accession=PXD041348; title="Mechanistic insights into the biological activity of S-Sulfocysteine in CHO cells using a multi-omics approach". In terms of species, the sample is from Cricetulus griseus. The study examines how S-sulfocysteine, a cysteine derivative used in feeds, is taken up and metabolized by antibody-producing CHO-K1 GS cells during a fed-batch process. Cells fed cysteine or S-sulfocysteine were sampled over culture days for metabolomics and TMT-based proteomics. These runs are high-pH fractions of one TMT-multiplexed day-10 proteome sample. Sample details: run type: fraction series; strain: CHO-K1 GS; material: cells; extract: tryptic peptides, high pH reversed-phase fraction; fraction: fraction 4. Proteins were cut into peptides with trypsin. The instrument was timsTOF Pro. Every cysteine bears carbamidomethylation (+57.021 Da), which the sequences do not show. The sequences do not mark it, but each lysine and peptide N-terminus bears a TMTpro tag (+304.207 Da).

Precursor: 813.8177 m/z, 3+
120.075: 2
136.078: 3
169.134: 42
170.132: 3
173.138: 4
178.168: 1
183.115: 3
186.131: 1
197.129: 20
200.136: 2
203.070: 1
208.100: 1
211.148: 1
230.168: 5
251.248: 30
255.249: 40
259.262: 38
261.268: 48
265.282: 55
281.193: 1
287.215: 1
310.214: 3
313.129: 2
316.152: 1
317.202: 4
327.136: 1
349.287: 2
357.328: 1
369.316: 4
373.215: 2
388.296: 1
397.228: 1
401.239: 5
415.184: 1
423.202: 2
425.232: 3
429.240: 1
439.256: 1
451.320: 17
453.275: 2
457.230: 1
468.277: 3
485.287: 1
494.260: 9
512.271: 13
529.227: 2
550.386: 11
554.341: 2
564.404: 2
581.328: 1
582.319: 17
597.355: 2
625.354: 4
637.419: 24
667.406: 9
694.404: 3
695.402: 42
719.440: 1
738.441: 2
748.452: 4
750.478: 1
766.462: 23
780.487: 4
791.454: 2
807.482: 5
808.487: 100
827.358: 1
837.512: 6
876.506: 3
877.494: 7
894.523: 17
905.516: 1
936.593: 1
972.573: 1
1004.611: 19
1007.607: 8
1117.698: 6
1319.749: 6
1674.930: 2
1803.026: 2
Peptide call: YNIIPVLSDILQESVK, 0.99
Modifications: only the fixed ones; Chemical formula: C100[13C]14H189N21[15N]4O32; Theoretical neutral mass: 2438.4282 Da; Precursor error: +1.3 ppm; Measured neutral mass: 2438.431 Da; Stretches of unproven order: P5-V6, S8-D9
Ion assignments:
136.078,imm. Y
169.134,PV-CO internal
197.129,PV internal
310.214,IPV internal
316.152,LSD internal
439.256,y5-NH3(2+)
451.320,y1
468.277,b1
512.271,PVLSD internal
550.386,y2
582.319,b2
625.354,PVLSDI internal
637.419,y3
667.406,a3
695.402,b3
748.452,y4-H2O
766.462,y4
791.454,b4-NH3
807.482,y12-H2O(2+)
808.487,b4
876.506,y5-H2O
877.494,y5-NH3
894.523,y5
1004.611,b6
1007.607,y6
1117.698,b7
1319.749,b9
1803.026,b13